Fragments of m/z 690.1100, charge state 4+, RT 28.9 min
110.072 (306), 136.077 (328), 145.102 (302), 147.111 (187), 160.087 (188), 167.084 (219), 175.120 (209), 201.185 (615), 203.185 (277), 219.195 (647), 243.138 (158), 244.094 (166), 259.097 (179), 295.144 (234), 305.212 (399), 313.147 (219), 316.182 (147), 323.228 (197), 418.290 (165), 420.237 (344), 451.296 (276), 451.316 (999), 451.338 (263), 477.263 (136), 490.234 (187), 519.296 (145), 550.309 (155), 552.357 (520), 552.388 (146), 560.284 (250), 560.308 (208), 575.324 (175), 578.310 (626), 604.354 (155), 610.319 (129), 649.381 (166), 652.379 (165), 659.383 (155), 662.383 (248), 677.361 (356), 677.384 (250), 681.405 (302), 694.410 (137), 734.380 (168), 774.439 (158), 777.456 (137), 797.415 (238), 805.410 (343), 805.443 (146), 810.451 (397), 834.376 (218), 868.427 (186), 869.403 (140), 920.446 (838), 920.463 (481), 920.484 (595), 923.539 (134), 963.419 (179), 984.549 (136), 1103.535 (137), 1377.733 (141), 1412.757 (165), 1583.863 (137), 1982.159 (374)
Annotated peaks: 451.316 = y1 +K[iTRAQ8plex]; 552.357 = y2 +T; 681.405 = y3 +E; 810.451 = y4 +E; 923.539 = y5 +L; 1412.757 = y10; 420.237 = b1 +[iTRAQ8plex]-D; 477.263 = b2 +G; 578.310 = b3 +T; 677.384 = b4 +V; 805.443 = b5 +Q; 920.463 = b6 +D; 560.308 = b3-H2O; 550.309 = a3; 649.381 = a4; 610.319 = internal PSQIPS; 305.212 = whole tag
Call: [iTRAQ8plex]-DGTVQDPSQIPSASFLEETK[iTRAQ8plex]
Conf.: almost certain, 99%
PTMs: an iTRAQ 8-plex tag on the N-terminus and an iTRAQ 8-plex tag on K20 | Chemical formula: C106[13C]14H193N29[15N]2O42 | Bonds covered: 12 of 19 | Protein: Glycosyltransferase (Ahy_A09g042181, A0A445BF35) | Taxon: Arachis hypogaea | Residues the ladder does not order: P7-I10, P11-F15

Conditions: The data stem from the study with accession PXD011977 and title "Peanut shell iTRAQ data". The sample was taken from Arachis hypogaea. Sample details: run type: fraction series; material: shell; extract: high-pH reversed-phase peptide fraction; itraq channels: mixed treatment conditions. Proteolysis was carried out with trypsin. Which instrument? TripleTOF 5600.